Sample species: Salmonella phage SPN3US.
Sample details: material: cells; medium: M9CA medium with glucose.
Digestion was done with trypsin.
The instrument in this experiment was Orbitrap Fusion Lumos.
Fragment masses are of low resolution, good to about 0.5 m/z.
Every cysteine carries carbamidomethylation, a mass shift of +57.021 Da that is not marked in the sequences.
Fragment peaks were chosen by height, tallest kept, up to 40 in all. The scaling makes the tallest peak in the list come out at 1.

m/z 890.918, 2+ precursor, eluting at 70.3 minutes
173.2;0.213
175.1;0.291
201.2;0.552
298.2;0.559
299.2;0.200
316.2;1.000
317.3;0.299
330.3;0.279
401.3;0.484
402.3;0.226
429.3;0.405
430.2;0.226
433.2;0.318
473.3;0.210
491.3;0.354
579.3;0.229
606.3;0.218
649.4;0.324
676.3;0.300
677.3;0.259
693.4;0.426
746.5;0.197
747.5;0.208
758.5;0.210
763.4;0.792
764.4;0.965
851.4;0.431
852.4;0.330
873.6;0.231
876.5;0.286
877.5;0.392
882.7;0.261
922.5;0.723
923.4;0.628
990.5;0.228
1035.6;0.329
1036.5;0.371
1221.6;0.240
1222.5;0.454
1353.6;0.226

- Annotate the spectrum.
  173.2: a2
201.2: b2
298.2: b3-H2O
316.2: b3
401.3: a4
429.3: b4
473.3: y4-H2O
491.3: y4
606.3: y5
676.3: y6-NH3
693.4: y6
746.5: b7
764.4: y7
851.4: y8
922.5: y9
1035.6: y10
1221.6: y12

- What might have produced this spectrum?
  VTDIMGEIASASDEQSK, probability 99%

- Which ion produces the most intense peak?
  mz=316.2; ion=b3; description=the first 3 residues (VTD), charge 1+

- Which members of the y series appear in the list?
  y4, y5, y6, y7, y8, y9, y10 and y12.

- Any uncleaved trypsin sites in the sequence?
  No missed cleavages.

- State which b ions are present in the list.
  b2, b3, b4 and b7.